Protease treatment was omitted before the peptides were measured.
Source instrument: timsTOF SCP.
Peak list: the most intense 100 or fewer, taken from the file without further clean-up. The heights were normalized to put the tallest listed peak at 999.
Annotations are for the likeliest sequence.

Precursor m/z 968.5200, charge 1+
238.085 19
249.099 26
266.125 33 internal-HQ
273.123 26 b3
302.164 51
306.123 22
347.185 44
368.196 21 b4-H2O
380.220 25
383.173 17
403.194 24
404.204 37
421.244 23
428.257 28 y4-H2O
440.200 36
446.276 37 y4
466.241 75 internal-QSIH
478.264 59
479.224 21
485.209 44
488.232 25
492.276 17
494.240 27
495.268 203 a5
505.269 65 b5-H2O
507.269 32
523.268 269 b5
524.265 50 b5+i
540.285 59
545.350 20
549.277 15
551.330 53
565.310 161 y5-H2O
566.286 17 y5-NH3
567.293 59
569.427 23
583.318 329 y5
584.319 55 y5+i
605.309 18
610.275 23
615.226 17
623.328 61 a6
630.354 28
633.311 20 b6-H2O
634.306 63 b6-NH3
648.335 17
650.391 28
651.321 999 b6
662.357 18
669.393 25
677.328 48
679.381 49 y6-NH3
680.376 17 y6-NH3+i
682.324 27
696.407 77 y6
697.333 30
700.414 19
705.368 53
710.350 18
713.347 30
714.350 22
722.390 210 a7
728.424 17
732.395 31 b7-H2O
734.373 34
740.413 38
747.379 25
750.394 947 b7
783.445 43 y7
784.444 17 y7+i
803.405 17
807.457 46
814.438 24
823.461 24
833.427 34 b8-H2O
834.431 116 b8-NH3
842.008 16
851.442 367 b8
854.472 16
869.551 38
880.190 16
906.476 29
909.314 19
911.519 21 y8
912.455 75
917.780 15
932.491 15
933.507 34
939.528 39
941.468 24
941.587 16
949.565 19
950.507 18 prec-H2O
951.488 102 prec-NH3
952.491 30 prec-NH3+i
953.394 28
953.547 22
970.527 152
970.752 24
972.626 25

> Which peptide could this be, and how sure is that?
GQSIHQVTV, near certain, 99%

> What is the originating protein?
Signal transducing adapter molecule 2 (STAM2, O75886), residues 406 to 414.

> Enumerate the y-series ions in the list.
y4, y5, y6, y7 and y8.

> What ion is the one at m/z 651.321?
The signal at m/z 651.321 corresponds to b6, namely the first 6 residues (GQSIHQ), charge 1+.

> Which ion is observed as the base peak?
That's b6 at m/z 651.321, in other words the first 6 residues (GQSIHQ), charge 1+.